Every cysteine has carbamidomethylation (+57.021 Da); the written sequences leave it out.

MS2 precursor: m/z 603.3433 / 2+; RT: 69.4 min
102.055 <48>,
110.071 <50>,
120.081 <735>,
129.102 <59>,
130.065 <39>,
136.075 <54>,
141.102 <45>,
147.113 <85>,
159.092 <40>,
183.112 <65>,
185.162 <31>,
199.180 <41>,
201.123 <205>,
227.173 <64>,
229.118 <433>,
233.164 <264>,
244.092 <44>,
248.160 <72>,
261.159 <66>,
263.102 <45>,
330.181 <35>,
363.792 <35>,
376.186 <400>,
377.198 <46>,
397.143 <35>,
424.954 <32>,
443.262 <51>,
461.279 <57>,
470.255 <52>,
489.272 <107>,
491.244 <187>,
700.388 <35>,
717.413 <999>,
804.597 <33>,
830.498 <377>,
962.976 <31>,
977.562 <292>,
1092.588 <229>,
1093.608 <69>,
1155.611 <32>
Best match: LDFIILNETK
Match confidence: 0.99
Competing matches: none in contention
Chemical formula: C56H92N12O17; Monoisotopic mass: 1204.6703 Da; Error: +1.4 ppm; Protein match: Dipeptidyl peptidase 4 (DPP4, P27487); Species: Homo sapiens; Neutral mass: 1204.672 Da
Ions assigned: 102.06 is Imm-E, 120.08 is Imm-F, 129.10 is y1-H2O+, 147.11 is y1+, 199.18 is int II-CO, 201.12 is a2+, 227.17 is int II, 229.12 is b2+, 233.16 is int FI-CO, 244.09 is int NE, 248.16 is y2+, 261.16 is int FI, 263.10 is int DF, 376.19 is b3+, 461.28 is a4+, 489.27 is b4+, 491.24 is y4+, 700.39 is y6-NH3+, 717.41 is y6+, 830.50 is y7+, 977.56 is y8+, 1092.59 is y9+

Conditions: Sample source (organism): Homo sapiens. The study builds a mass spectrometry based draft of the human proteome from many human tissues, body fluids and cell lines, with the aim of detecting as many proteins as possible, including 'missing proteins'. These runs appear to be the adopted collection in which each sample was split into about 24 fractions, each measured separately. Digested with trypsin. Note that fragmentation was by HCD.